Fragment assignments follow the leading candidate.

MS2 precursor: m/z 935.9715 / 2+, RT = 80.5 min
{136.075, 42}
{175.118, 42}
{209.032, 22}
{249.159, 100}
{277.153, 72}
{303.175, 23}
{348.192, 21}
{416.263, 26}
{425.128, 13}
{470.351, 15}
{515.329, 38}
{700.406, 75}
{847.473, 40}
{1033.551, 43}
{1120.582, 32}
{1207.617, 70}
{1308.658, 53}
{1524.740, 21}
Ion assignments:
175.118,y1 +R
303.175,y2 +Q
416.263,y3 +I
515.329,y4 +V
700.406,y6 +GQ
847.473,y7 +F
1033.551,y8 +W
1120.582,y9 +S
1207.617,y10 +S
1308.658,y11 +T
277.153,b2 +LY
348.192,b3 +A
249.159,a2
136.075,Imm-Y
Likeliest peptide: LYASQTSSWFGQVIQR [99%]
Theoretical neutral mass: 1869.9373 Da
Error: -4.8 ppm
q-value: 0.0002
Observed mass: 1869.928 Da

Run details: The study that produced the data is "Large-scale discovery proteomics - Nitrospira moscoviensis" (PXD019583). Sample from Nitrospira moscoviensis. Cleaved with trypsin. Data were collected on Q Exactive.